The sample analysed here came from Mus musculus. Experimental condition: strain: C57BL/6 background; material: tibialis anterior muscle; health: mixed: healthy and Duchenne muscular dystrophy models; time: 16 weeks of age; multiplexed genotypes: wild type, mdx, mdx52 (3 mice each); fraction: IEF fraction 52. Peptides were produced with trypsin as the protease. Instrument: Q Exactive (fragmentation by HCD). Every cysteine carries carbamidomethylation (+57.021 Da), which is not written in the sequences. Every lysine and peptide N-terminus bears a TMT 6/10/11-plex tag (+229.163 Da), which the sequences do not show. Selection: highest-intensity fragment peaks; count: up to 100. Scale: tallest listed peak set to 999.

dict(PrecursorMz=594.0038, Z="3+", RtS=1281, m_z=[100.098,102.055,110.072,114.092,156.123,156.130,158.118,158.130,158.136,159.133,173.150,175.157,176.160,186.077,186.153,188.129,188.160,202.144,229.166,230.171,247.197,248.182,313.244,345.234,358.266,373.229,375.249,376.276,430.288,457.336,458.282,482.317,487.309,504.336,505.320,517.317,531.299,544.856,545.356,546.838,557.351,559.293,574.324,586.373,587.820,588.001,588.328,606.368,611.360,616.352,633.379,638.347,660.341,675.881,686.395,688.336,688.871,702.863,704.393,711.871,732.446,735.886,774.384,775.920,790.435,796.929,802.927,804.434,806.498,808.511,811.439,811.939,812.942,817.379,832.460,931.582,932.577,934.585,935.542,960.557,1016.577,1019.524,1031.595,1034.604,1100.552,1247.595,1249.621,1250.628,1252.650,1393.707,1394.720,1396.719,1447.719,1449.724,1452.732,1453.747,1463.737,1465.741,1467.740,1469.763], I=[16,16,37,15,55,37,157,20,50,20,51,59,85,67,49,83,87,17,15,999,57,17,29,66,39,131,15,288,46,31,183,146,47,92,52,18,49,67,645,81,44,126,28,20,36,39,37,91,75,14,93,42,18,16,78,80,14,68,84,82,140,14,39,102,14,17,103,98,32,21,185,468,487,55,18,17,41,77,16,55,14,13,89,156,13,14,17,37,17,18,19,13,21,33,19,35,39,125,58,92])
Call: E(me)GEEEKTEK (highly likely)
Chemical formula: C68[13C]12H133N14[15N]3O27 | Share of listed intensity explained: 34% | Backbone bonds with an ion: 8 of 8 | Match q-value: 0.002
Assignments: 376.276 [y1], 505.320 [y2], 606.368 [y3], 482.317 [y4++], 546.838 [y5++], 611.360 [y6++], 675.881 [y7++], 704.393 [y8++], 373.229 [b1], 559.293 [b3], 688.336 [b4], 817.379 [b5], 587.820 [b6++], 638.347 [b7++], 702.863 [b8++], 358.266 [y1-H2O], 487.309 [y2-H2O], 345.234 [a1], 531.299 [a3], 660.341 [a4], 588.001 [parent-H2O+++], 588.328 [parent-NH3+++], 616.352 [internal EEK], 102.055 [Imm-E], 230.171 [intact tag]